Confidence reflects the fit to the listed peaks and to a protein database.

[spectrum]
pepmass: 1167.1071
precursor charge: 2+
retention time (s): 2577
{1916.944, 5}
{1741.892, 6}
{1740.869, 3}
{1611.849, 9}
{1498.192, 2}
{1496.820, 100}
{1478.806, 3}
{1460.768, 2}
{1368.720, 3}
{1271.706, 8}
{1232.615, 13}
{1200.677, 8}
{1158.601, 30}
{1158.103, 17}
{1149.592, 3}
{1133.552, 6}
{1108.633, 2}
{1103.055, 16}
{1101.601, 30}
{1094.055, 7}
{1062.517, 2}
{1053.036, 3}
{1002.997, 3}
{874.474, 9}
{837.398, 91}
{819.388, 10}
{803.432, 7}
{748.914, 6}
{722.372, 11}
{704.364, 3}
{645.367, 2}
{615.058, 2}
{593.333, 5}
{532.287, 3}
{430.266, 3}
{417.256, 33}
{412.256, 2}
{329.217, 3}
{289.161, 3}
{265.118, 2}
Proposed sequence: KTVTYEDPQAVGGLASALDNRK (prob. 99%)
PTMs: none; Formula: C100H165N29O35; Calculated mass: 2332.2023 Da; Explained intensity: 95%; Source protein: TOM1-like protein 2 (TOM1L2, Q6ZVM7); Position in protein: 400-421; Protein's organism: Homo sapiens; Observed mass: 2332.200 Da; Order not shown by the fragments: T2-V3, P8-Q9, G12-L14, S16-A17, N20-R21
Peak labels:
417.256	y3
532.287	y4
645.367	y5
803.432	y7
874.474	y8
1101.601	y11
1200.677	y12
1271.706	y13
1496.820	y15
748.914	y15 2+
1611.849	y16
1740.869	y17
1002.997	y19 2+
1103.055	y21 2+
329.217	b3
430.266	b4
593.333	b5
722.372	b6
837.398	b7
1062.517	b9
1133.552	b10
1232.615	b11
1916.944	b19
1094.055	b21 2+
1478.806	y15-H2O
412.256	b4-H2O
704.364	b6-H2O
819.388	b7-H2O
1158.103	prec-H2O 2+
1158.601	prec-NH3 2+
265.118	internal TY

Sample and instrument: The sample was obtained from Homo sapiens. Digestion: trypsin. Fragmented using HCD.